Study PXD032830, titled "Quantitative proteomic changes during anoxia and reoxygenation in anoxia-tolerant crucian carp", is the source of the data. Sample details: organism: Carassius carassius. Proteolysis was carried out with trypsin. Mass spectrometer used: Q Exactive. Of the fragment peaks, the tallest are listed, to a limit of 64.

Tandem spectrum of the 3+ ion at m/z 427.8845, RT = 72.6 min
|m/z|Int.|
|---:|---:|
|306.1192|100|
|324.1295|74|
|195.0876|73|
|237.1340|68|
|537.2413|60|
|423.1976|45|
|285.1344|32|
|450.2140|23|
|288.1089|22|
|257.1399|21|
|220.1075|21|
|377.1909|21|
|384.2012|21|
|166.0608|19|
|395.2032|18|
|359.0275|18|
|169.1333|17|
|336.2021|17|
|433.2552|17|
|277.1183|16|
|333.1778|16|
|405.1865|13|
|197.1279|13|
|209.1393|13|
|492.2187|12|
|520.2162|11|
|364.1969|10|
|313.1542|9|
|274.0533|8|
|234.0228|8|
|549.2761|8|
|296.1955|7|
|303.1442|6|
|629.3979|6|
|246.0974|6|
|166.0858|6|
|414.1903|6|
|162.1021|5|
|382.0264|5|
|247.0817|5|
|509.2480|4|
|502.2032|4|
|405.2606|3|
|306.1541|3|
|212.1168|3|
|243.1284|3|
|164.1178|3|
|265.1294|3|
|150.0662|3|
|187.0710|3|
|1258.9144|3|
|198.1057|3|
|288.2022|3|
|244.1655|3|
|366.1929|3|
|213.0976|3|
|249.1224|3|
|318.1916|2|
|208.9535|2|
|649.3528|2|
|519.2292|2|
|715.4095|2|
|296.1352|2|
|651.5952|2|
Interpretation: HGEVNPVVHFF, probability 99%
Modified residues: none | Molecular formula: C61H84N16O15 | Calculated monoisotopic mass: 1280.6302 Da | Backbone bonds with an ion: 8 of 10 | Measured neutral mass: 1280.632 Da | Cleavage: one end was not made by the enzyme | Order taken from the database: H1-G2, P6-V7
Fragment annotation:
* 166.0858 = y1
* 169.1333 = int(PV-CO)
* 187.0710 = int(GE)
* 195.0876 = b2
* 197.1279 = int(PV)
* 209.1393 = int(VH-CO)
* 237.1340 = int(VH)
* 257.1399 = int(HF-CO)
* 285.1344 = int(HF)
* 296.1352 = a3
* 296.1955 = int(PVV)
* 306.1192 = b3-H2O
* 313.1542 = y2
* 324.1295 = b3
* 336.2021 = int(VVH)
* 384.2012 = int(VHF)
* 395.2032 = a4
* 405.1865 = b4-H2O
* 423.1976 = b4
* 433.2552 = int(PVVH)
* 450.2140 = y3
* 509.2480 = a5
* 519.2292 = b5-H2O
* 520.2162 = b5-NH3
* 537.2413 = b5
* 549.2761 = y4